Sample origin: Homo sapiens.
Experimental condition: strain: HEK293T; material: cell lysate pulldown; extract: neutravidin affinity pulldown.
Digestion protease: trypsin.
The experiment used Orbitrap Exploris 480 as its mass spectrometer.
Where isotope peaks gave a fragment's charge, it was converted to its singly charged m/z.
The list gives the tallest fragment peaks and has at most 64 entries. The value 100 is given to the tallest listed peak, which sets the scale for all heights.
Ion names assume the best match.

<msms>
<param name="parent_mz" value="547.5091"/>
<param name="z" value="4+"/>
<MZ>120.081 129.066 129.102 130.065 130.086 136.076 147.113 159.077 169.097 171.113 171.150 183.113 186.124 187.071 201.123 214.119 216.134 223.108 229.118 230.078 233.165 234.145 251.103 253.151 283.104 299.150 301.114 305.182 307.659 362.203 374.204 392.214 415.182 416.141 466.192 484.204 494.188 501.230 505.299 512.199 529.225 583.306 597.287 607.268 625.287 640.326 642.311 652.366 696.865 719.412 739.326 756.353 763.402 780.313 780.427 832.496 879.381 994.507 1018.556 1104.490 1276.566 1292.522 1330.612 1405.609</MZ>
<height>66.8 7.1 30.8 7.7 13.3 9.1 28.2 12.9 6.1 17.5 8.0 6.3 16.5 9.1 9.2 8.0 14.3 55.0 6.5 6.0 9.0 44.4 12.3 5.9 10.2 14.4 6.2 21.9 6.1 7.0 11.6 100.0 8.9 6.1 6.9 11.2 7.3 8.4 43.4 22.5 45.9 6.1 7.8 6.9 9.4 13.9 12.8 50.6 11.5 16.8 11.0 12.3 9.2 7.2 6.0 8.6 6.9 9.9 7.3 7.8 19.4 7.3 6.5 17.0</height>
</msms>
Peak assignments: 147.11 = y1, 234.15 = y2, 305.18 = y3, 392.21 = y4, 505.30 = y5, 253.15 = y5(2+), 652.37 = y6, 780.43 = y7, 1104.49 = y10, 171.11 = b2, 415.18 = b4, 529.23 = b5, 642.31 = b6, 756.35 = b7, 129.10 = y1-H2O, 130.09 = y1-NH3, 216.13 = y2-H2O, 374.20 = y4-H2O, 763.40 = y7-NH3, 512.20 = b5-NH3, 625.29 = b6-NH3, 739.33 = b7-NH3, 501.23 = a5, 159.08 = internal SA, 183.11 = internal IS-H2O, 186.12 = internal NV-CO, 187.07 = internal GE, 201.12 = internal IS, 214.12 = internal NV, 229.12 = internal VE, 230.08 = internal DN, 283.10 = internal EGN-H2O, 301.11 = internal EGN, 416.14 = internal GEDN, 120.08 = imm. F
Likeliest peptide: LGEDNINVVEGNEQFISASK with an aluminium ion in place of three protons (+23.958 Da); the site is not settled
Probability correct: 0.90
Competing matches: none
Protein: Serine protease 1 (PRSS1, P00760)
Protein positions: 73-92
Observed mass: 2186.007 Da